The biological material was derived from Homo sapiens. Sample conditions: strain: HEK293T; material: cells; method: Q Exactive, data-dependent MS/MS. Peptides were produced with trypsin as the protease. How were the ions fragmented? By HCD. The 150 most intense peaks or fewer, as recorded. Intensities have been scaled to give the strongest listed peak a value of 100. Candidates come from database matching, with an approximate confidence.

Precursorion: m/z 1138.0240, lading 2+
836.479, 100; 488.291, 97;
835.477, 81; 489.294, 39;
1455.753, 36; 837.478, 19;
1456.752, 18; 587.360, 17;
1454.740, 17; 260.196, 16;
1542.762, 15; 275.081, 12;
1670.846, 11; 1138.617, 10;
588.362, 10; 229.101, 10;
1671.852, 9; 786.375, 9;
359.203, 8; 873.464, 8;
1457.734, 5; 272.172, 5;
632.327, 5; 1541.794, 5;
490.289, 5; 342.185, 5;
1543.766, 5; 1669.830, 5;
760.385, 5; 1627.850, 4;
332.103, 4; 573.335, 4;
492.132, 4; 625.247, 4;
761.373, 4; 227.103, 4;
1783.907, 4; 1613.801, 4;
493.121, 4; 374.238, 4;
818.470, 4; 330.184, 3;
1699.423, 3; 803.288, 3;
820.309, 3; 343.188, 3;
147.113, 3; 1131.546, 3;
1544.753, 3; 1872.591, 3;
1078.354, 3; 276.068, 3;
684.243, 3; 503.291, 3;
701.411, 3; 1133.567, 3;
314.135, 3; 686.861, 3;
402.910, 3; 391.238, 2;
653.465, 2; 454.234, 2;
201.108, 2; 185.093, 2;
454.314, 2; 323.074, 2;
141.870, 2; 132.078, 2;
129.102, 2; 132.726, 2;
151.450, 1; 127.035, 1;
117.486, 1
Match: NC(cam)GC(cam)LGASPNLEQ(deam)LQEENLK
Assignment confidence: 90%
Lower-ranked matches: NC(cam)GC(cam)LGASPN(deam)LEQLQEENLK, 10%
Theoretical neutral mass: 2274.0256 Da | Matched intensity: 25% | Protein match: Arginine--tRNA ligase, cytoplasmic (RARS1, P54136) | Position in protein: 31-50 | Precursor neutral mass: 2274.033 Da
Annotation for the first candidate: 147.11 y1, 260.20 y2, 374.24 y3, 503.29 y4, 632.33 y5, 760.39 y6, 873.46 y7, 1131.55 y9, 1455.75 y12, 1542.76 y13, 1613.80 y14, 1670.85 y15, 1783.91 y16, 275.08 b2, 332.10 b3, 492.13 b4, 820.31 b8, 129.10 y1-H2O, 803.29 b8-NH3, 1456.75 y12 iso1, 1543.77 y13 iso1, 1671.85 y15 iso1